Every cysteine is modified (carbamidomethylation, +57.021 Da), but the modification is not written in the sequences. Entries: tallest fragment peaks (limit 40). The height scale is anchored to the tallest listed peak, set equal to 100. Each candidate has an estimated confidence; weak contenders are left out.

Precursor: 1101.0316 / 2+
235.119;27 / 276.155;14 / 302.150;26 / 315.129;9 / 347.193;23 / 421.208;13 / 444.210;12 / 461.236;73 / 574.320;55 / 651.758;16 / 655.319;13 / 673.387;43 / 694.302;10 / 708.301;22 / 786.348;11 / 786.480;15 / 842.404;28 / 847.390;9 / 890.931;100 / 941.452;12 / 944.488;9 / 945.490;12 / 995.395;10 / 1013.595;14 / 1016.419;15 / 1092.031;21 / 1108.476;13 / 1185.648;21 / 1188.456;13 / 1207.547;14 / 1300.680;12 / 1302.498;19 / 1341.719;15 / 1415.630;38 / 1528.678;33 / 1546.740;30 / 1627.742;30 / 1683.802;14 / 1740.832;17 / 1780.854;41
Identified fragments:
235.119: internal PH
276.155: y2
302.150: b3-H2O
315.129: internal NAE
347.193: y3
421.208: b4
444.210: y4-NH3
461.236: y4
574.320: y5
651.758: b12++
655.319: b6
673.387: y6
708.301: b13++
786.480: y7
842.404: y15++
890.931: y16++
941.452: y17++
1013.595: y9
1016.419: b9
1092.031: p-H2O++
1185.648: y11
1188.456: b11
1300.680: y12
1302.498: b12
1528.678: b14
1546.740: y14
1627.742: b15
1683.802: y15
1740.832: b16
1780.854: y16
Rank 1: ATFTPHMDDGDNIIVINAEK, almost certain
PTMs: none
Molecular formula: C95H149N25O33S
From protein: Large ribosomal subunit protein uL13 (rplM, A0A3G8M262)
Protein positions: 44-63
Order not fixed by the main ion series: A1-F3, M7-D8, G10-D11, E19-K20

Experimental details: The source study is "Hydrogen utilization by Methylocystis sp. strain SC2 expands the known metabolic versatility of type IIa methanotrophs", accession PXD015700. Species sampled: Methylocystis hydrogenophila. The sample: strain: SC2; material: cells. Proteolysis was carried out with trypsin. Measurements were performed with Q Exactive as the instrument.